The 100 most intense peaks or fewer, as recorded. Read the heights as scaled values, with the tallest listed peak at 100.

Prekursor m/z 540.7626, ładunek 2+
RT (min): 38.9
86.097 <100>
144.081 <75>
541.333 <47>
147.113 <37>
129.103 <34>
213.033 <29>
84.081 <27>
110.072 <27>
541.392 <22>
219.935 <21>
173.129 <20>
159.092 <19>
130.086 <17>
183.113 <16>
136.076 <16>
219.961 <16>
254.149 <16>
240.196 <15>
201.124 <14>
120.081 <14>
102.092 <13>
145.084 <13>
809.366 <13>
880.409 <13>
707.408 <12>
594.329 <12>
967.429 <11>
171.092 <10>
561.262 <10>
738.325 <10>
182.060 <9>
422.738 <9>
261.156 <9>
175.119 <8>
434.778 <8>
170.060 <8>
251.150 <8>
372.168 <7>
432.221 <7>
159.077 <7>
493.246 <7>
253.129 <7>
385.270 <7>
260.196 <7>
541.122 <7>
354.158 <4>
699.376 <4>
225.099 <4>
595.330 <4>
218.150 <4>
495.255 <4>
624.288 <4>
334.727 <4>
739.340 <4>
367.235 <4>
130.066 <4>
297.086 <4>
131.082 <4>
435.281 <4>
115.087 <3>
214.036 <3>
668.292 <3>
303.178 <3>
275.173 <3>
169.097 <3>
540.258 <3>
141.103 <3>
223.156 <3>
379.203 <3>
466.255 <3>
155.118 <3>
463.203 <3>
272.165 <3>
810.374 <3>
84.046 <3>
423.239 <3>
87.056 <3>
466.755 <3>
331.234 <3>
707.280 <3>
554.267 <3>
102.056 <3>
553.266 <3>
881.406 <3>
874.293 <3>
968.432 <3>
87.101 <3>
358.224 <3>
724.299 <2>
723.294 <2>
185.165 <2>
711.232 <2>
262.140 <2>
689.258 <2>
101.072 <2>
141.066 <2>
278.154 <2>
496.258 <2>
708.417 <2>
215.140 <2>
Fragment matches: 147.113 y1 +K, 278.154 y2 +M, 379.203 y3 +T, 493.246 y4 +N, 624.288 y5 +M, 738.325 y6 +N, 809.366 y7 +A, 880.409 y8 +A, 967.429 y9 +S, 201.124 b2 +LS, 272.165 b3 +A, 129.103 y1-H2O, 130.086 y1-NH3, 183.113 b2-H2O, 254.149 b3-H2O, 173.129 a2, 84.081 imm. K-NH3, 86.097 imm. L/I, 87.056 imm. N, 87.101 imm. L/I iso1, 810.374 y7 iso1, 881.406 y8 iso1, 968.432 y9 iso1
Sequence: LSAANMNTMK
Estimated confidence: 99%
Elemental formula: C43H77N13O15S2
Mass error: +0.3 ppm
Cleavages seen: 9 of 9
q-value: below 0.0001
Protein match: BcDNA.GH02220 (OXA1L, Q9Y171)
Residues: 298-307
Observed mass: 1079.511 Da

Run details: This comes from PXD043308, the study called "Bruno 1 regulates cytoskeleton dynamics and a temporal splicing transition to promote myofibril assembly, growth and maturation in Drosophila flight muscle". Source organism: Drosophila melanogaster. Conditions of this sample: material: flight muscle. Protein cleavage by trypsin. Note that the data were acquired on Q Exactive HF with HCD fragmentation.